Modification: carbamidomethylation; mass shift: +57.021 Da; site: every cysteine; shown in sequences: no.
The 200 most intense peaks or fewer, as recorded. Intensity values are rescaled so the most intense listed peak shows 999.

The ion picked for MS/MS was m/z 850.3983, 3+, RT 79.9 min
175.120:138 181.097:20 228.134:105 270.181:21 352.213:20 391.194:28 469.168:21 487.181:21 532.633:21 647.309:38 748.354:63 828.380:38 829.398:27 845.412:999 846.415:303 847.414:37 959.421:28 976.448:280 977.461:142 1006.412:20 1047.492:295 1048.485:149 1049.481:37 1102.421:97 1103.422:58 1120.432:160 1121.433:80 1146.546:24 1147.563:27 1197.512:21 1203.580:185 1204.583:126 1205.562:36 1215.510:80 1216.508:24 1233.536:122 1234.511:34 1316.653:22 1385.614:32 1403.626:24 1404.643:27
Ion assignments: {"175.120": "y1", "228.134": "internal GGI", "270.181": "internal IGV", "391.194": "y3", "487.181": "b6-H2O", "647.309": "y5", "748.354": "y6", "828.380": "y7-NH3", "845.412": "y7", "846.415": "y7 isotope", "847.414": "y7 2nd isotope", "959.421": "y8-NH3", "976.448": "y8", "1006.412": "b11", "1047.492": "y9", "1102.421": "b13-H2O", "1103.422": "b13-H2O isotope", "1120.432": "b13", "1121.433": "b13 isotope", "1146.546": "y10", "1203.580": "y11", "1204.583": "y11 isotope", "1215.510": "b14-H2O", "1216.508": "b14-H2O isotope", "1233.536": "b14", "1316.653": "y12", "1385.614": "b16-H2O", "1403.626": "b16"}
Call: SGGSTDATEEAGGIIGVAMPTQQSER, probability 0.90
Mods: none; Formula: C102H169N31O43S; Calculated mass: 2548.1711 Da; Error: +0.8 ppm; Intensity explained: 86%; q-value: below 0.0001; Order not shown by the fragments: S1-A11, S24-E25

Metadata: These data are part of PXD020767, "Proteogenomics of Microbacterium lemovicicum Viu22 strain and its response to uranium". The analysed material came from Microbacterium sp. LEw-1055. Experimental condition: strain: Viu22. The digesting enzyme was trypsin. These spectra were measured on Q Exactive HF.